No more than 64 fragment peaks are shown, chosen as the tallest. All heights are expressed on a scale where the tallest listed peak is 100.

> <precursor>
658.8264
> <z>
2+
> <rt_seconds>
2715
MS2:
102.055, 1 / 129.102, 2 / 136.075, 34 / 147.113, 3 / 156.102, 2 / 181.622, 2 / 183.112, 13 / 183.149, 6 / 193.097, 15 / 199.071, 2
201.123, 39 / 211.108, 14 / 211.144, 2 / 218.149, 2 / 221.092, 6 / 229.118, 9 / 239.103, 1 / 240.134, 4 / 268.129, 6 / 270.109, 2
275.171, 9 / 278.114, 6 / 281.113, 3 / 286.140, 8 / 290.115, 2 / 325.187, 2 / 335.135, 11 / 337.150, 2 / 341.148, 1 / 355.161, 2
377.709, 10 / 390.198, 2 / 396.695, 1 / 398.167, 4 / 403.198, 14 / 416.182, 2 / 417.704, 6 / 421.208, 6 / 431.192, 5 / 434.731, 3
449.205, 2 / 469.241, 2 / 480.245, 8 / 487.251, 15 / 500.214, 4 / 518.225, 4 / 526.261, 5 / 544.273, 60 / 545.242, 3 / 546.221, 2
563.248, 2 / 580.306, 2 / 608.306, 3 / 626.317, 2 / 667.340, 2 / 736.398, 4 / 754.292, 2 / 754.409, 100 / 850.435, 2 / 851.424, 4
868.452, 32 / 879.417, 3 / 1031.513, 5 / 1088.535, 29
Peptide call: EVGYNPIGPDGAK
Est. probability: 99%
Lower-ranked matches: none close
Formula: C58H89N15O20 | Share of listed intensity explained: 85% | Residues whose order the peaks leave open: E1-V2, P6-I7
Ion assignments:
  147.113 y1
  218.149 y2
  275.171 y3
  390.198 y4
  487.251 y5
  544.273 y6
  754.409 y8
  377.709 y8++
  868.452 y9
  434.731 y9++
  1031.513 y10
  1088.535 y11
  229.118 b2
  286.140 b3
  449.205 b4
  563.248 b5
  129.102 y1-H2O
  469.241 y5-H2O
  526.261 y6-H2O
  736.398 y8-H2O
  850.435 y9-H2O
  851.424 y9-NH3
  211.108 b2-H2O
  268.129 b3-H2O
  431.192 b4-H2O
  546.221 b5-NH3
  102.055 a1
  201.123 a2
  421.208 a4
  183.149 int PI-CO
  193.097 int GY-CO
  211.144 int PI
  221.092 int GY
  270.109 int GPD
  278.114 int YN
  325.187 int NPI
  335.135 int GYN
  341.148 int PDGA
  480.245 int PIGPD
  136.075 imm(Y)

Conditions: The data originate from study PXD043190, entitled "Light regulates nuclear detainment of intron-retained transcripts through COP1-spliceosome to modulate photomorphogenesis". Taxon: Arabidopsis thaliana. The sample: genotype: DCS2 overexpression (YFP tag); treatment: immunoprecipitation bait DCS2 (YFP tag). The protein sample was treated with trypsin for digestion. Acquired on Orbitrap Fusion with HCD.